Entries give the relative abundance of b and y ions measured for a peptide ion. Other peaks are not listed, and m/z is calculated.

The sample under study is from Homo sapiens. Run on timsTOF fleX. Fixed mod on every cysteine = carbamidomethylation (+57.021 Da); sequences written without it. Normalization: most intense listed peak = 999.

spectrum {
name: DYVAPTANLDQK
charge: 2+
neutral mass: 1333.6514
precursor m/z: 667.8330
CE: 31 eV
Mass  Abundance  Ion
279.098  999  b2
378.166  655  b3
449.203  655  b4
617.325  655  y5
688.362  719  y6
886.463  107  y8
957.500  505  y9
1056.568  129  y10
}

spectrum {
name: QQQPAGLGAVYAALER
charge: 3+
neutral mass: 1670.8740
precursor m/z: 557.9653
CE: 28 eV
Mass  Abundance  Ion
257.124  457  b2
411.229  446  y7^2+
488.283  356  y4
559.320  164  y5
560.311  621  y11^2+
610.294  231  b6
722.383  999  y6
723.378  847  b7
780.400  277  b8
821.452  68  y7
851.437  310  b9
892.489  186  y8
949.510  305  y9
950.505  694  b10
}

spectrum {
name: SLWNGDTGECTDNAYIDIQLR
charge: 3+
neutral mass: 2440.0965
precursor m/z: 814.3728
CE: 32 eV
Mass  Abundance  Ion
288.203  233  y2
379.232  397  y6^2+
387.203  82  b3
416.262  307  y3
460.764  614  y7^2+
496.282  360  y8^2+
501.246  479  b4
529.346  131  y4
553.304  368  y9^2+
558.267  483  b5
644.373  716  y5
661.341  287  y11^2+
673.294  569  b6
741.356  397  y12^2+
757.457  999  y6
774.342  213  b7
805.878  463  y13^2+
831.363  192  b8
834.388  405  y14^2+
884.912  348  y15^2+
920.520  495  y7
960.406  229  b9
991.557  237  y8
1027.958  377  y18^2+
1105.600  106  y9
1120.436  221  b10
1120.997  610  y19^2+
1220.627  176  y10
1321.675  237  y11
1336.511  123  b12
1521.591  213  b14
}

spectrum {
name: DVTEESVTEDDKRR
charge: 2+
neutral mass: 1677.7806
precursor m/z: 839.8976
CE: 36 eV
Mass  Abundance  Ion
574.235  243  b5
574.342  999  y4
689.369  196  y5
861.384  700  b8
1234.602  112  y10
}

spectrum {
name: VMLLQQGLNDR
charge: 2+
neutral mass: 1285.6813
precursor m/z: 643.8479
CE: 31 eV
Mass  Abundance  Ion
344.200  696  b3
404.189  999  y3
574.294  616  y5
713.401  490  b6
830.411  89  y7
943.496  642  y8
1056.580  375  y9
}

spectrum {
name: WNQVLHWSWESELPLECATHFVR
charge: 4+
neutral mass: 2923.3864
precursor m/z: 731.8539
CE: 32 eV
Mass  Abundance  Ion
421.256  566  y3
429.188  175  b3
615.308  807  y10^2+
619.299  575  b9^2+
659.362  866  y5
671.850  999  y11^2+
683.820  782  b10^2+
736.372  466  y12^2+
778.399  425  b6
779.888  125  y13^2+
791.857  558  b12^2+
844.409  666  y14^2+
890.430  416  y7
980.965  708  y16^2+
1019.473  991  y8
1051.511  108  b8
1074.004  466  y17^2+
1132.557  541  y9
1229.609  575  y10
}

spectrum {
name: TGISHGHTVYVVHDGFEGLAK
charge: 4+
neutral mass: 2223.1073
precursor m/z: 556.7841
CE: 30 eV
Mass  Abundance  Ion
388.255  544  y4
396.193  619  b8^2+
445.728  999  b9^2+
487.241  500  y9^2+
496.251  179  b5
517.298  425  y5
527.259  462  b10^2+
536.775  559  y10^2+
553.273  365  b6
667.841  485  y12^2+
690.332  507  b7
717.375  753  y13^2+
721.388  507  y7
767.899  760  y14^2+
836.415  753  y8
836.428  723  y15^2+
864.939  500  y16^2+
918.937  544  b17^2+
947.448  805  b18^2+
973.474  611  y9
976.984  462  y18^2+
1053.511  403  b10
1072.542  559  y10
1171.611  470  y11
}

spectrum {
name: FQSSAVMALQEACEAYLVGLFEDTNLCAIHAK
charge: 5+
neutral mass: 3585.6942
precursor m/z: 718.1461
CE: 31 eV
Mass  Abundance  Ion
276.134  230  b2
355.209  175  y3
363.166  141  b3
406.726  264  y7^2+
468.293  208  y4
514.271  159  y9^2+
521.235  435  b5
539.330  273  y5
571.785  472  y10^2+
620.304  502  b6
636.306  432  y11^2+
699.361  245  y6
709.840  659  y12^2+
751.344  386  b7
766.382  481  y13^2+
794.893  999  y14^2+
812.445  147  y7
822.381  502  b8
844.427  812  y15^2+
900.969  279  y16^2+
926.488  236  y8
935.466  175  b9
982.501  420  y17^2+
1018.020  254  y18^2+
1027.535  156  y9
1063.524  172  b10
1082.541  159  y19^2+
1142.562  67  y10
1162.556  233  y20^2+
1192.567  288  b11
1198.075  138  y21^2+
1262.596  190  y22^2+
1263.604  169  b12
1271.605  92  y11
1418.673  141  y12
1418.686  80  y25^2+
1531.757  138  y13
}

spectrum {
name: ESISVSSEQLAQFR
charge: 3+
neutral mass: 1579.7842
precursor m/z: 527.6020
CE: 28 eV
Mass  Abundance  Ion
322.187  354  y2
417.198  486  b4
450.246  395  y3
516.266  486  b5
521.283  805  y4
603.298  618  b6
634.367  999  y5
762.426  659  y6
947.432  541  b9
1065.532  541  y9
}

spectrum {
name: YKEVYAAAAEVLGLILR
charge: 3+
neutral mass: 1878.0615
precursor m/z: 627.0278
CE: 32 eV
Mass  Abundance  Ion
211.108  235  b3^2+
288.203  278  y2
292.166  424  b2
401.287  238  y3
413.211  346  b7^2+
421.208  95  b3
448.729  327  b8^2+
484.248  281  b9^2+
514.371  248  y4
520.277  108  b4
548.769  202  b10^2+
571.393  999  y5
598.303  202  b11^2+
683.340  36  b5
683.356  232  b13^2+
684.477  676  y6
754.377  284  b6
783.545  209  y7
825.414  454  b7
896.451  118  b8
912.588  212  y8
967.488  300  b9
983.625  137  y9
1054.662  118  y10
1096.531  539  b10
1195.599  248  b11
1365.705  170  b13
}

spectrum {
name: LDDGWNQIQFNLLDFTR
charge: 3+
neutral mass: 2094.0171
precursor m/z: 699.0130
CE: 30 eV
Mass  Abundance  Ion
423.235  843  y3
538.262  557  y4
587.246  434  b5
651.346  999  y5
701.289  197  b6
764.430  418  y6
829.348  720  b7
878.473  614  y7
1025.542  205  y8
1070.490  475  b9
1331.601  483  b11
}

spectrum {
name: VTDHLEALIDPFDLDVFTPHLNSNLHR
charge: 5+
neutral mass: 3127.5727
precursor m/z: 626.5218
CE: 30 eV
Mass  Abundance  Ion
425.262  615  y3
427.236  376  y7^2+
440.232  367  b8^2+
544.291  777  y9^2+
554.288  658  b10^2+
566.293  299  b5
594.815  785  y10^2+
602.814  683  b11^2+
668.349  504  y11^2+
676.348  444  b12^2+
695.336  85  b6
717.884  461  y12^2+
740.380  478  y6
766.373  999  b7
775.397  768  y13^2+
831.939  427  y14^2+
853.464  188  y7
879.457  768  b8
889.453  692  y15^2+
962.987  939  y16^2+
990.523  111  y8
992.541  427  b9
1011.513  785  y17^2+
1087.576  359  y9
1107.568  521  b10
1188.623  538  y10
1335.692  546  y11
}

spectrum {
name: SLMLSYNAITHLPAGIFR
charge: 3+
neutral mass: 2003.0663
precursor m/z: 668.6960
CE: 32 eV
Mass  Abundance  Ion
322.187  251  y2
332.164  431  b3
435.271  51  y3
445.248  111  b4
455.767  86  y8^2+
492.293  118  y4
506.290  166  y9^2+
532.280  126  b5
562.832  171  y10^2+
563.330  166  y5
598.351  162  y11^2+
616.311  176  b11^2+
655.372  124  y12^2+
660.383  948  y6
736.904  522  y13^2+
773.467  49  y7
780.420  999  y14^2+
785.408  76  b15^2+
809.386  40  b7
836.962  835  y15^2+
841.950  136  b16^2+
880.423  18  b8
902.482  733  y16^2+
910.526  415  y8
993.507  107  b9
1011.573  240  y9
1124.657  122  y10
1195.695  98  y11
1309.738  87  y12
1559.833  42  y14
}